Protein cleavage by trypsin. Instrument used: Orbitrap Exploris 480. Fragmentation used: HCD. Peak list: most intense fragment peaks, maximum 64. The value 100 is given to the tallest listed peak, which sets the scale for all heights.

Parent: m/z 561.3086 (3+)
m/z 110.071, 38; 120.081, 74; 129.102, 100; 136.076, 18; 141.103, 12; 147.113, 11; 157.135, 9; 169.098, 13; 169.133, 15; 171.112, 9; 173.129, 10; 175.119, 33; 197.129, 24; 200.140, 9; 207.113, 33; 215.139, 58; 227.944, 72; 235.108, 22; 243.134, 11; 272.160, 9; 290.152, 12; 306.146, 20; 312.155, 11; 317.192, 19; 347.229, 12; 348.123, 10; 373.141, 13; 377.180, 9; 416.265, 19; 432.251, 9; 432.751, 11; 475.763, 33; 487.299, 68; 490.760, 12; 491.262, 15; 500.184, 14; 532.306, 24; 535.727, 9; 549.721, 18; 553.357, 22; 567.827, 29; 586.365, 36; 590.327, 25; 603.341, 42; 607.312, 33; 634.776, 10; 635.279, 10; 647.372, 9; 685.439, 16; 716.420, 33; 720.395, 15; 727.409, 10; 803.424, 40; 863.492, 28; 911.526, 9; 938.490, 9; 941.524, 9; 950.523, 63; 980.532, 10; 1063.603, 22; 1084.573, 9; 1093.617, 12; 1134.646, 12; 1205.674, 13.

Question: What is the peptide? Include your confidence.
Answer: ELSFAALSFYHKLR
Assignment confidence: 99%
Not ruled out: -

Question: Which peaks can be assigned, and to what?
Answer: immonium H = 110.07, immonium F = 120.08, immonium Y = 136.08, y1 = 175.12, y3-NH3++ = 200.14, internal SF-CO = 207.11, a2 = 215.14, internal SF = 235.11, b2 = 243.13, internal ALS = 272.16, internal FAA = 290.15, internal SFA = 306.15, b3-H2O = 312.16, internal SFAA = 377.18, y6++ = 432.25, y7++ = 475.76, y8++ = 532.31, y4 = 553.36, y9++ = 567.83, y10++ = 603.34, y5 = 716.42, y12++ = 720.40, y6 = 863.49, y7 = 950.52, y8 = 1063.60, y9 = 1134.65, y10 = 1205.67

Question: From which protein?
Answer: Fatty acid synthase (FASN, A0A0N8EUW9, Heterocephalus glaber), residues 2410 to 2423; the same sequence is also encoded elsewhere (other genes: 1).

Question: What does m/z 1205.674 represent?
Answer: What appears at m/z 1205.674 is y10, namely the last 10 residues (AALSFYHKLR), charge 1+.

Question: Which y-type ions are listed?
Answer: y1, y4, y5, y6, y7, y8, y9, y10 and y12.